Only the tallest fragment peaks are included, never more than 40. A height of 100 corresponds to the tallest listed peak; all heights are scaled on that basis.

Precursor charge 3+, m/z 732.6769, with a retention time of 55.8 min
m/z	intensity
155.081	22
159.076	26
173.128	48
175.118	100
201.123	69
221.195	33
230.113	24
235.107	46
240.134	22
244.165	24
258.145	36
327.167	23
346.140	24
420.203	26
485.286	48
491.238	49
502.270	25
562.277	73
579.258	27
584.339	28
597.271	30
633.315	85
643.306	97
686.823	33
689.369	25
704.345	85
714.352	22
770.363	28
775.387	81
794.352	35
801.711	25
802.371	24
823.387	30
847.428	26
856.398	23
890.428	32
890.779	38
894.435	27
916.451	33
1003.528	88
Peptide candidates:
1. SAASSSVSFSPGGGGGGAAAAAAAACR [0.90]
Mods: none; Mass error: +2.9 ppm; Bonds covered: 11 of 26; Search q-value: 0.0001; Protein: Myb/SANT-like DNA-binding domain-containing protein 2 (MSANTD2, Q6P1R3); Location: 74-100; Protein's organism: Homo sapiens; Neutral mass: 2195.009 Da
Peak annotations: 155.081: internal-PG, 159.076: b2, 175.118: y1, 230.113: b3, 235.107: internal-SF, 420.203: y4, 491.238: y5, 562.277: y6, 633.315: y7, 643.306: y17^2, 686.823: y18^2, 704.345: y8, 775.387: y9

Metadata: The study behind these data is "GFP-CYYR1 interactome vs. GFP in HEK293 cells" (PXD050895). The sample was sourced from Homo sapiens. Sample details: strain: HEK293; material: cell lysate; extract: GFP-Trap affinity pull-down. For digestion, trypsin was used. Spectra from Q Exactive HF-X, fragmentation method HCD.